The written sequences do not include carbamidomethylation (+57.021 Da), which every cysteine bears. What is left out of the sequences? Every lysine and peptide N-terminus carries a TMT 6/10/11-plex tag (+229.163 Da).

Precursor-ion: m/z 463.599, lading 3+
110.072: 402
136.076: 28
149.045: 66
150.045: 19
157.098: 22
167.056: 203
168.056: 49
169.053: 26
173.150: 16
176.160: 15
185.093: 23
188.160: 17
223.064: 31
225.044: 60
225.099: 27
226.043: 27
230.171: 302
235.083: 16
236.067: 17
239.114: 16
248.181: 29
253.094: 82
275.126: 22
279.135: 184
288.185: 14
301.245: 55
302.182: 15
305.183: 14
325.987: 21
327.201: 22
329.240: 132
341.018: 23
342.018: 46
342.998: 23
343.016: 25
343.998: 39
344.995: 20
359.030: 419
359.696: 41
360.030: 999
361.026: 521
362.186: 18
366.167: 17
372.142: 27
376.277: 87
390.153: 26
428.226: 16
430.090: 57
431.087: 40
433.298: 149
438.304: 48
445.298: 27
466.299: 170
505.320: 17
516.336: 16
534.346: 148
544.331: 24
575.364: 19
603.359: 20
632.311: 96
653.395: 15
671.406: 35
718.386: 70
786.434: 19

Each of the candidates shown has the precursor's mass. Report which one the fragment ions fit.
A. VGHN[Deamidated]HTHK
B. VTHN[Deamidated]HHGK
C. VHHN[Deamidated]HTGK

Final answer: C, VHHN[Deamidated]HTGK. The b and y ions that match come to 2 for A, 3 for B and 12 for C.

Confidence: near certain
Interpreted peaks:
110.072  immonium H
230.171  whole tag
301.245  a(1)
302.182  b(3)^2
327.201  y(4)-18^2
329.240  b(1)
359.696  b(4)^2
376.277  y(1)
390.153  internal HHN[Deamidated]
428.226  b(5)^2
433.298  y(2)
438.304  a(2)
466.299  b(2)
516.336  y(3)-18
534.346  y(3)
575.364  a(3)
603.359  b(3)
653.395  y(4)-18
671.406  y(4)
718.386  b(4)
786.434  y(5)